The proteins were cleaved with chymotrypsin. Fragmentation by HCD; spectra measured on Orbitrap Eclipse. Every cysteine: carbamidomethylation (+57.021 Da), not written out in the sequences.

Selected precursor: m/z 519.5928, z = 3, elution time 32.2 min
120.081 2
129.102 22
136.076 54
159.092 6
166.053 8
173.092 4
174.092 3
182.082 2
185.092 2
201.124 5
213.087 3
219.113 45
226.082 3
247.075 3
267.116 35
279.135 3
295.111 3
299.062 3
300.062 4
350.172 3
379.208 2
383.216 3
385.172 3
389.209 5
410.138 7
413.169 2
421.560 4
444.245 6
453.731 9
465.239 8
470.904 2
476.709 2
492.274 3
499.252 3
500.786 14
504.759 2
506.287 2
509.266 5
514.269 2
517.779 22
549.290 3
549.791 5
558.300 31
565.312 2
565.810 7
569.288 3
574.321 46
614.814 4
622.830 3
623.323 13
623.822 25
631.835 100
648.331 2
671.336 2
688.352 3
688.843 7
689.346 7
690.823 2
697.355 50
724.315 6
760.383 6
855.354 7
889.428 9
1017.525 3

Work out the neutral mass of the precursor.
It comes to 1555.757 Da, via (m/z − 1.00728) × 3.

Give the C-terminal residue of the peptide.
Phenylalanine, written F.

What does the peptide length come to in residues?
Its length is 12 residues.

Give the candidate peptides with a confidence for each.
YMDLKENQRGRF, probability 0.99

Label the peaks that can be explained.
* 120.081 = immonium F
* 136.076 = immonium Y
* 247.075 = internal-MD
* 267.116 = a2
* 295.111 = b2
* 379.208 = y3
* 383.216 = y9^3+
* 389.209 = y6^2+
* 410.138 = b3
* 421.560 = y10^3+
* 453.731 = y7^2+
* 465.239 = y11^3+
* 509.266 = y8-NH3^2+
* 517.779 = y8^2+
* 565.312 = y9-H2O^2+
* 565.810 = y9-NH3^2+
* 574.321 = y9^2+
* 622.830 = y10-H2O^2+
* 623.323 = y10-NH3^2+
* 631.835 = y10^2+
* 688.352 = y11-H2O^2+
* 688.843 = y11-NH3^2+
* 689.346 = y11-NH3^2+ 13C
* 697.355 = y11^2+
* 760.383 = y6-NH3
* 889.428 = y7-NH3
* 1017.525 = y8-NH3